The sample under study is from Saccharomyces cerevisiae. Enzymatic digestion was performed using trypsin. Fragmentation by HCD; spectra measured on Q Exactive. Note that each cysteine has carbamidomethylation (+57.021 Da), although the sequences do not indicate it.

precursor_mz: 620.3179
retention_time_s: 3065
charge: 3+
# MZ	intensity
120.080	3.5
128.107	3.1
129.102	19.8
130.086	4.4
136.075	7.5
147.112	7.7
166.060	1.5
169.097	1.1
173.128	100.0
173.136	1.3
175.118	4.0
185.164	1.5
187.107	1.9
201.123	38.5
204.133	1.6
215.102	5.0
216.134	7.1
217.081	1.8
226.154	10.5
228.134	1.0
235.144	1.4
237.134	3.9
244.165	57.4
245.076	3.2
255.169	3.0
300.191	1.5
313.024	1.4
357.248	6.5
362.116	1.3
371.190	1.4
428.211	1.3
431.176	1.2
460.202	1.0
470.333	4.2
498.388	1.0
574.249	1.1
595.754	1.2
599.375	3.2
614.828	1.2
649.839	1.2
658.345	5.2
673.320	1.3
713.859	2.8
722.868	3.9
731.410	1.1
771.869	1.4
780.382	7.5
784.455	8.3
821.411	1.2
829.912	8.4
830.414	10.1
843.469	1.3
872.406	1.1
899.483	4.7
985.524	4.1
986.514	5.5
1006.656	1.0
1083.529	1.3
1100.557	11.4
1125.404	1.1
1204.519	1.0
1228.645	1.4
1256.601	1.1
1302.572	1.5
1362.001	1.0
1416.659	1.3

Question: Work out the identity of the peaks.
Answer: 147.112 -> y1, 244.165 -> y2, 357.248 -> y3, 470.333 -> y4, 599.375 -> y5, 784.455 -> y8, 899.483 -> y9, 986.514 -> y10, 1100.557 -> y11, 1228.645 -> y12, 614.828 -> y12(2+), 658.345 -> y13(2+), 722.868 -> y14(2+), 780.382 -> y15(2+), 829.912 -> y16(2+), 201.123 -> b2, 300.191 -> b3, 129.102 -> y1-H2O, 130.086 -> y1-NH3, 226.154 -> y2-H2O, 1083.529 -> y11-NH3, 713.859 -> y14-H2O(2+), 771.869 -> y15-NH3(2+), 371.190 -> b7-H2O(2+), 428.211 -> b8-H2O(2+), 173.128 -> a2, 187.107 -> int(VD-CO), 215.102 -> int(VD), 216.134 -> int(SK), 217.081 -> int(ES), 245.076 -> int(DE), 431.176 -> int(VDES), 460.202 -> int(DESK), 830.414 -> y16(2+) iso1

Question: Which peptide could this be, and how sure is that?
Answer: SLVDESKNSN[+0.9840]GGAELLPK, very strong, 99%

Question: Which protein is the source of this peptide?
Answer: Phosphatidylethanolamine N-methyltransferase (CHO2, P05374), residues 611 to 628.